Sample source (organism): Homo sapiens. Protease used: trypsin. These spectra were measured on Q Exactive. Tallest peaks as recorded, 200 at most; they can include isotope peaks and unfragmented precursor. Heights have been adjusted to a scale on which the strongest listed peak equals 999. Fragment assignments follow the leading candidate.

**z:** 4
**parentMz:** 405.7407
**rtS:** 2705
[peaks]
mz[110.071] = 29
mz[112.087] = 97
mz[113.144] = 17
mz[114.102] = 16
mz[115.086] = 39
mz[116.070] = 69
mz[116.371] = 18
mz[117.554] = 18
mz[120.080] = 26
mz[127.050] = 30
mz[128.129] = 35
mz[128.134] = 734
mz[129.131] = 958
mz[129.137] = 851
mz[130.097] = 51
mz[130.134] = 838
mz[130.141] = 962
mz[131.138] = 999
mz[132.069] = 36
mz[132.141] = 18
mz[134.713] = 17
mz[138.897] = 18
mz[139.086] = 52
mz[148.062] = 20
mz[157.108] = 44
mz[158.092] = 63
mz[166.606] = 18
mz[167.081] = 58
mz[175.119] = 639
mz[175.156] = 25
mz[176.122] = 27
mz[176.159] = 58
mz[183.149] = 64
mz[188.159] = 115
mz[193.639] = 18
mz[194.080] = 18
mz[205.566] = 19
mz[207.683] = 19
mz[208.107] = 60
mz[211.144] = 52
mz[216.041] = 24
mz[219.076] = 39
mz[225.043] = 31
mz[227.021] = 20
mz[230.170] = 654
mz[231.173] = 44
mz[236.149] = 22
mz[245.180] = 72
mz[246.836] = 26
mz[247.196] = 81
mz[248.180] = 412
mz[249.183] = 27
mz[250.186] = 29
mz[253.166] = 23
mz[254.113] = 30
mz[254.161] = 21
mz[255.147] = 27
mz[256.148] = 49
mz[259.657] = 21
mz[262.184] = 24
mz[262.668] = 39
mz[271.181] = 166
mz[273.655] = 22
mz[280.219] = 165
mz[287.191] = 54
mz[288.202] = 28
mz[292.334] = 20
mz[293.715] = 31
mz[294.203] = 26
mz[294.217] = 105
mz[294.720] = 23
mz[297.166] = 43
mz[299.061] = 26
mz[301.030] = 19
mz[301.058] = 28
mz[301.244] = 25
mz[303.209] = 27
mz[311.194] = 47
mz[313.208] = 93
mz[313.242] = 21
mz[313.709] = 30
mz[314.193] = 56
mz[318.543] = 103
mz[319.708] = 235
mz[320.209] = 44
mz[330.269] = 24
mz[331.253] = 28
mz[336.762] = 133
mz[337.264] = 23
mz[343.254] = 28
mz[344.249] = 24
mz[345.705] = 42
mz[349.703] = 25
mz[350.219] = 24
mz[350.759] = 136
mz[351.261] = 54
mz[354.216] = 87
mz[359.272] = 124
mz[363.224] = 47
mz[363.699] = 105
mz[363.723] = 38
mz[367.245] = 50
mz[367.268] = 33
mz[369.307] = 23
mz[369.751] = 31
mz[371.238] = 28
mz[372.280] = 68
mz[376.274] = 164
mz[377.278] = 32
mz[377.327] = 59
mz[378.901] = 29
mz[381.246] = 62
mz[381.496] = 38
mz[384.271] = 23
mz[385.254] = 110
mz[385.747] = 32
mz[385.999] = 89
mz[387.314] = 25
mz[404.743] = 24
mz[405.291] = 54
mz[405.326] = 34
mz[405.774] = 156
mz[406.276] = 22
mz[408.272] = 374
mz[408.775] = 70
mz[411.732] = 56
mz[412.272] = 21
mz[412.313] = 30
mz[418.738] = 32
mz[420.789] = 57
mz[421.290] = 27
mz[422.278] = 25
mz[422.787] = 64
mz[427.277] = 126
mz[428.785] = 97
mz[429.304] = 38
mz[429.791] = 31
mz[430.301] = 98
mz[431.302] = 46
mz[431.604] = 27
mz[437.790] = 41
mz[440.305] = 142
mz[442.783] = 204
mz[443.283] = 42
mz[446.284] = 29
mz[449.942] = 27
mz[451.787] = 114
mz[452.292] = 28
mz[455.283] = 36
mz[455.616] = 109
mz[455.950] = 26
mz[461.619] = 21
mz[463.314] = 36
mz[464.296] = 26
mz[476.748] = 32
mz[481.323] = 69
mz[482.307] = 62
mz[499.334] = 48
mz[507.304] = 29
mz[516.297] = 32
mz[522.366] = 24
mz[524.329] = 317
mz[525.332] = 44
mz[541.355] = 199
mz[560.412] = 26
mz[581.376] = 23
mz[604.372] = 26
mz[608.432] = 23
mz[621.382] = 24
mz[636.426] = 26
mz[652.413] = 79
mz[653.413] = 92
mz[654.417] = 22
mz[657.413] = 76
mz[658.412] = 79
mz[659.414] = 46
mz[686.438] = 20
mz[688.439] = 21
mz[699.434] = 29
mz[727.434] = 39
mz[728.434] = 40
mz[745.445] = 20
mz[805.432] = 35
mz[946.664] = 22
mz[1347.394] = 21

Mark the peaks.
| m/z | ion |
|---|---|
| 175.119 | y1 +R |
| 541.355 | y4 +PIR |
| 271.181 | y4^2 |
| 319.708 | y5^2 +P |
| 294.217 | b1^2 +[+229.1629]-K[+229.1629] |
| 350.759 | b2^2 +I |
| 408.272 | b3^2 +D |
| 157.108 | y1-H2O |
| 158.092 | y1-NH3 |
| 313.208 | y2-H2O |
| 314.193 | y2-NH3 |
| 427.277 | y3-NH3 |
| 524.329 | y4-NH3 |
| 262.668 | y4-NH3^2 |
| 621.382 | y5-NH3 |
| 311.194 | y5-NH3^2 |
| 354.216 | y6-H3PO4^2 |
| 411.732 | y7-H3PO4^2 |
| 442.783 | b4-H3PO4^2 |
| 381.246 | p-H3PO4^4 |
| 367.245 | internal-PIR |
| 464.296 | internal-PPIR |
| 112.087 | immonium R-NH3 |
| 230.170 | cleaved tag |
| 128.129 | reporter |
| 128.134 | reporter |
| 129.131 | reporter |
| 129.137 | reporter |
| 130.134 | reporter |
| 130.141 | reporter |
| 131.138 | reporter |
| 132.141 | reporter+i |
| 176.122 | y1+i |
| 231.173 | cleaved tag+i |
| 294.720 | b1^2+i |
| 320.209 | y5^2+i |
| 351.261 | b2^2+i |
| 381.496 | p-H3PO4^4+i |
| 408.775 | b3^2+i |
| 443.283 | b4-H3PO4^2+i |
| 525.332 | y4-NH3+i |

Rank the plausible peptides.
[+229.1629]-K[+229.1629]IDS[+79.9663]PPIRR, firm